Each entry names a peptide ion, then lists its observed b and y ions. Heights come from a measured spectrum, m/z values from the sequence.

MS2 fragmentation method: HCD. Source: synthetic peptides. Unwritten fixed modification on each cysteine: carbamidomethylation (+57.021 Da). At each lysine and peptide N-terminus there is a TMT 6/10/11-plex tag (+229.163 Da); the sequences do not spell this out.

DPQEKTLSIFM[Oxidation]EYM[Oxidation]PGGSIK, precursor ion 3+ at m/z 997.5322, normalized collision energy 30
345.197 56 b1
376.276 36 y1
394.247 16 y6(2+)
467.765 4 y7(2+)
489.360 13 y2
528.808 4 b5(2+)
570.308 2 b3
576.392 7 y3
579.332 7 b6(2+)
633.413 9 y4
635.874 13 b7(2+)
679.390 27 b8(2+)
690.435 9 y5
699.351 4 b4
735.932 27 b9(2+)
787.488 100 y6
809.466 27 b10(2+)
882.984 11 b11(2+)
934.523 11 y7
947.505 29 b12(2+)
1029.037 22 b13(2+)
1097.586 7 y8
1102.555 16 b14(2+)
1270.741 4 b7
1357.773 4 b8

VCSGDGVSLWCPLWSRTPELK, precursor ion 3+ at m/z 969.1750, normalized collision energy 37
329.239 59 b1
376.276 71 y1
489.269 24 b2
489.360 35 y2
576.301 12 b3
633.323 12 b4
715.455 59 y4
728.430 35 y10(2+)
748.350 100 b5
805.371 24 b6
808.445 18 y11(2+)
816.503 24 y5
901.485 18 y12(2+)
904.440 29 b7
972.604 6 y6
991.472 29 b8
1001.543 24 y14(2+)
1079.588 65 y16(2+)
1096.035 12 b17(2+)
1104.556 29 b9
1209.128 18 y19(2+)
1290.635 12 b10
1450.666 6 b11
1455.852 18 y10

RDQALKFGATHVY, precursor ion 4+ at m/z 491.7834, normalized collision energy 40
182.081 26 y1
193.639 4 b1(2+)
251.153 29 b2(2+)
281.150 13 y2
315.182 6 b3(2+)
350.701 4 b4(2+)
386.271 9 b1
390.917 13 b6(3+)
407.243 4 b5(2+)
418.208 2 y3
422.247 3 y9(3+)
439.940 11 b7(3+)
458.947 75 b8(3+)
482.626 100 b9(3+)
501.298 32 b2
516.308 86 b10(3+)
561.995 5 b11(3+)
585.872 12 b6(2+)
629.357 1 b3
632.866 1 y9(2+)
659.406 6 b7(2+)
687.917 25 b8(2+)
700.394 2 b4
723.435 31 b9(2+)
773.959 11 b10(2+)
813.478 2 b5

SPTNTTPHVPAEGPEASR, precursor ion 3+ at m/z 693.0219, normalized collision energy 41
175.119 11 y1
262.151 3 y2
317.202 12 b1
333.188 10 y3
515.303 13 b3
533.280 11 b8(2+)
559.283 3 y5
616.305 33 y6
629.346 22 b4
730.393 22 b5
745.348 6 y7
816.385 8 y8
831.441 49 b6
913.437 100 y9
1012.506 10 y10
1065.553 2 b8
1149.565 4 y11
1246.617 4 y12

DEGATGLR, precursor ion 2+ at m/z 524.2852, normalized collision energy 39
175.119 100 y1
288.203 4 y2
345.197 27 b1
474.240 19 b2
531.261 11 b3
574.331 33 y6
602.298 27 b4
703.373 57 y7
760.367 79 b6
873.452 26 b7

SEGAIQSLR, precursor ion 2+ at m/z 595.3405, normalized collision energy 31
175.119 100 y1
288.203 15 y2
317.202 25 b1
375.235 8 y3
446.245 47 b2
574.303 81 b4
616.378 8 y5
687.387 84 b5
744.436 59 y7
815.446 54 b6
873.479 33 y8
902.478 57 b7
1015.562 45 b8

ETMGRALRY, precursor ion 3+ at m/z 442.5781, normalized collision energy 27
182.081 20 y1
261.655 2 y4(2+)
338.182 9 y2
339.706 2 y5(2+)
359.213 24 b1
368.217 7 y6(2+)
402.715 48 b5(2+)
433.737 9 y7(2+)
438.234 13 b6(2+)
451.266 24 y3
460.260 100 b2
484.261 50 y8(2+)
494.776 28 b7(2+)
522.303 67 y4
591.301 33 b3
648.322 17 b4

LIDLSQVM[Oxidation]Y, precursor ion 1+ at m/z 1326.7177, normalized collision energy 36
329.117 2 y2
343.254 32 b1
456.338 18 b2
571.365 100 b3
684.449 25 b4
771.481 30 b5
899.540 33 b6
998.608 11 b7

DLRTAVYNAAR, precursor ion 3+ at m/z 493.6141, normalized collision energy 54
175.119 77 y1
246.156 8 y2
307.695 14 b3(2+)
317.193 9 y3
345.197 100 b1
358.219 10 b4(2+)
393.737 16 b5(2+)
431.236 9 y4
443.271 6 b6(2+)
458.281 17 b2
524.803 2 b7(2+)
567.823 1 y10(2+)
581.825 1 b8(2+)
594.299 8 y5
693.368 3 y6
764.405 2 y7
786.467 1 b5
865.453 2 y8

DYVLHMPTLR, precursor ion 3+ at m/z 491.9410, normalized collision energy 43
175.119 33 y1
243.655 1 y4(2+)
288.203 6 y2
345.197 46 b1
389.251 7 y3
429.240 3 b5(2+)
486.303 71 y4
508.260 91 b2
607.329 100 b3
617.344 25 y5
720.413 52 b4
754.403 9 y6
867.487 3 y7